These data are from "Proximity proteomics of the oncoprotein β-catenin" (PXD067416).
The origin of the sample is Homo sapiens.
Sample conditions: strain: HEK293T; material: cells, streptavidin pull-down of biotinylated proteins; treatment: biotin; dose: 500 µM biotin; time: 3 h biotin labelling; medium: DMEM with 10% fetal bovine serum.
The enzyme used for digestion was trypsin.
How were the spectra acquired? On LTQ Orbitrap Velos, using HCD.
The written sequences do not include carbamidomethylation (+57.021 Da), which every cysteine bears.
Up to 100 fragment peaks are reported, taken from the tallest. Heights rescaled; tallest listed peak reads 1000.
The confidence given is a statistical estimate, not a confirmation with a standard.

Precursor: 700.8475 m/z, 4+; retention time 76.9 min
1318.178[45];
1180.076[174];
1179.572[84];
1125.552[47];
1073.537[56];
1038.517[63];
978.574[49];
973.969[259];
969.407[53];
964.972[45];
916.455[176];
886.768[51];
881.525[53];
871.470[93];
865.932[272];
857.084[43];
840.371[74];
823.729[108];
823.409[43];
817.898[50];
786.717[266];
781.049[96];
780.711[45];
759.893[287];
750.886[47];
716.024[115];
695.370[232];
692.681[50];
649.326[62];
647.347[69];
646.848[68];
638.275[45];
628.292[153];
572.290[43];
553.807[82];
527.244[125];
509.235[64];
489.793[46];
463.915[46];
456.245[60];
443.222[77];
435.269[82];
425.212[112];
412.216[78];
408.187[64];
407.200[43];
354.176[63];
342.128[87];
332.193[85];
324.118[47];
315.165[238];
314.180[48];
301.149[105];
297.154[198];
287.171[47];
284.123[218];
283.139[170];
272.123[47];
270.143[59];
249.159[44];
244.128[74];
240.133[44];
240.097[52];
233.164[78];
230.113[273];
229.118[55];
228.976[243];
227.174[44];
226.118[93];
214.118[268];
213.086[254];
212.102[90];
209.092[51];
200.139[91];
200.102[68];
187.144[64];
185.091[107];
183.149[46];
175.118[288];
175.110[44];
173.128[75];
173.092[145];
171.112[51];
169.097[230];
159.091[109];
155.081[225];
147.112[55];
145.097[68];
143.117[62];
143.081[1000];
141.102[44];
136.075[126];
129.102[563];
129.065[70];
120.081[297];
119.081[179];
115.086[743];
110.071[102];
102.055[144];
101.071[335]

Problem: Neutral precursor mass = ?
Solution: The calculation (m/z − 1.00728) × 4 returns 2799.361 Da.

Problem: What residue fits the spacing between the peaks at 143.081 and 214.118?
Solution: Taking the difference yields 71.037, in agreement with alanine (A), residue mass 71.037.

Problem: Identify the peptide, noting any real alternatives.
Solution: AAATQPDAKDTPDEPWAFPAREFLR
Chance of being right: 0.99

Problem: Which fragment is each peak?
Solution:
101.071 immonium Q
102.055 immonium E
115.086 a2
120.081 immonium F
141.102 int PA-CO
143.081 b2
145.097 int AT-CO
155.081 int AT-H2O
159.091 immonium W
169.097 int PA
173.092 int AT
175.118 y1
185.091 int PD-CO
200.139 int AK
212.102 int TQ-H2O
213.086 int PD
214.118 b3
226.118 int QP
230.113 int TQ
244.128 int KD
283.139 int ATQ-H2O
284.123 int PDA
287.171 a4
297.154 b4-H2O
301.149 int ATQ
315.165 b4
324.118 int PDE-H2O
342.128 int PDE
412.216 int PDAK
425.212 b5-H2O
435.269 y3
443.222 b5
463.915 y11+++
527.244 b11-NH3++
553.807 y9++
628.292 int PDAKDT
638.275 b7-NH3
646.848 y10++
647.347 y10++ 13C
695.370 y11++
716.024 y18+++
750.886 y12-H2O++
759.893 y12++
786.717 y20+++
865.932 y14++
871.470 y7-NH3
886.768 y23+++
916.455 y15++
964.972 y16-H2O++
973.969 y16++
1073.537 y18++
1179.572 y20++
1180.076 y20++ 13C

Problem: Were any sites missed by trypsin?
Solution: Missed after K9 and R21; count 2.

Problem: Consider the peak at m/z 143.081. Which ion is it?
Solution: Peak at m/z 143.081, assigned b2: the first 2 residues (AA), charge 1+.

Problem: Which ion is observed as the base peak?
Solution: The peak at m/z 143.081 belongs to b2, i.e. the first 2 residues (AA), charge 1+.